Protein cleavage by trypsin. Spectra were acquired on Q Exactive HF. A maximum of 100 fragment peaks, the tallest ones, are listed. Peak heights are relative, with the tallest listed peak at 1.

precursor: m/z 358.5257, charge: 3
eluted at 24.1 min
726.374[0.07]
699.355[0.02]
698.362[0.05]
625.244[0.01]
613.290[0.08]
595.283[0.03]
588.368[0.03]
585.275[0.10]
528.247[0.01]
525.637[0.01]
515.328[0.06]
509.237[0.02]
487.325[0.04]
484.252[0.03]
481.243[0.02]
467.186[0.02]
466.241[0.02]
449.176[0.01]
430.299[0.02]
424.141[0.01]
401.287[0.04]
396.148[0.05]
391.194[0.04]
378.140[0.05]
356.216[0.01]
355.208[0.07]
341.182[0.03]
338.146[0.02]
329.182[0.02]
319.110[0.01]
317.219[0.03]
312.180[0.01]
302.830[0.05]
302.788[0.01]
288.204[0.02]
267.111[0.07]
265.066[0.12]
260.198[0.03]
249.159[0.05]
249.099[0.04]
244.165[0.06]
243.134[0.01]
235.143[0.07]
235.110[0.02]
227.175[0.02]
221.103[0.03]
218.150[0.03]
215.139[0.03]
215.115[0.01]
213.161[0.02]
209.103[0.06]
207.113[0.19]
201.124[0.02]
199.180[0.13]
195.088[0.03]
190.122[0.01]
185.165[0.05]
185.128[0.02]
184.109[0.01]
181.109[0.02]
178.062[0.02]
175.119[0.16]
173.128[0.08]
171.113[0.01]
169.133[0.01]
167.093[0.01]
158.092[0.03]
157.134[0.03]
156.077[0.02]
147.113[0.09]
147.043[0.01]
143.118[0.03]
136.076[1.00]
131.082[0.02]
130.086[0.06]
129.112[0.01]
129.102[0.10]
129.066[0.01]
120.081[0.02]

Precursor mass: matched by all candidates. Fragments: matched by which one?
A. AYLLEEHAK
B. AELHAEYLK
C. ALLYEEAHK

It's A: AYLLEEHAK. Looking at matched b and y ions, we get 7 for A, 2 for B and 5 for C.

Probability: 0.99
Ion assignments:
y1+ 147.113
y2+ 218.150
y3+ 355.208
y4+ 484.252
y5+ 613.290
y6+ 726.374
b2+ 235.110
y1-H2O+ 129.102
y1-NH3+ 130.086
y2-NH3+ 201.124
y4-H2O+ 466.241
y5-H2O+ 595.283
a2+ 207.113
internal HA-CO 181.109
internal LL-CO 199.180
internal HA 209.103
internal LE-CO 215.139
internal LL 227.175
internal LE 243.134
internal EH-H2O 249.099
internal EH 267.111
internal EHA 338.146
internal LLE 356.216
internal EEH-H2O 378.140
internal EEH 396.148
internal EEHA 467.186
internal LEEH 509.237
Imm-Y 136.076
Another precursor seems to contribute: GATGLGLK, charge 2, m/z 358.72; its peaks: b2+ 129.066, y2+ 260.198, y3+ 317.219, y4+ 430.299, y5+ 487.325, y6+ 588.368